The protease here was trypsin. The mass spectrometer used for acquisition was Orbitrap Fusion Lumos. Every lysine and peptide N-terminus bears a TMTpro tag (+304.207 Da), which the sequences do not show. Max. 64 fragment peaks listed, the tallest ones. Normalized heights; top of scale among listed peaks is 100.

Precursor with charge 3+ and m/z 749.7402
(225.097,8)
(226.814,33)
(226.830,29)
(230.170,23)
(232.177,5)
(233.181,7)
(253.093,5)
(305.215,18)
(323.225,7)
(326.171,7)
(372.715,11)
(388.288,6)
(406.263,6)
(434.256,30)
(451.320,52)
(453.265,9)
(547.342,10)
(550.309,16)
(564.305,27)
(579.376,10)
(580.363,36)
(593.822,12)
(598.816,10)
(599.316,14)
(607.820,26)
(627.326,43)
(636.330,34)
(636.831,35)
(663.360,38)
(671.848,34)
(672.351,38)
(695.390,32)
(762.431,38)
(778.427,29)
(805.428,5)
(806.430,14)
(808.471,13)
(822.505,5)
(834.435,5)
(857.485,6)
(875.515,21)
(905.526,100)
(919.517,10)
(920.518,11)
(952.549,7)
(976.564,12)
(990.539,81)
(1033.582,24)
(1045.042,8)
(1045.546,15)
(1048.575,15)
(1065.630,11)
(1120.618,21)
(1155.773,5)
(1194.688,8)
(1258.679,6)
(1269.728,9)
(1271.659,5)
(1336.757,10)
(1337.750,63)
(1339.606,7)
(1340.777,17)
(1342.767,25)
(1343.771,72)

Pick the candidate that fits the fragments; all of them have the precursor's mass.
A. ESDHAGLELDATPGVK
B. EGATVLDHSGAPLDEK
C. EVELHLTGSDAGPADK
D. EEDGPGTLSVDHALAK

The answer is B.

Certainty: very high, 99%
Fragment annotation:
905.526,y(5)
990.539,b(7)
451.320,y(1)
627.326,b(10)-H2O(2+)
663.360,b(4)
672.351,b(11)(2+)+i
762.431,b(5)
580.363,y(2)
636.831,b(10)(2+)+i
671.848,b(11)(2+)
636.330,b(10)(2+)
695.390,y(3)
434.256,b(1)
564.305,b(8)(2+)
607.820,b(9)(2+)
1033.582,y(7)
875.515,b(6)
1120.618,y(8)
305.215,cleaved tag
599.316,b(9)-H2O(2+)+i
808.471,y(4)
976.564,y(6)
598.816,b(9)-H2O(2+)
453.265,y(5)(2+)
225.097,int HS
326.171,int PLD
406.263,a(1)
1271.659,b(10)
253.093,int DH
834.435,b(14)(2+)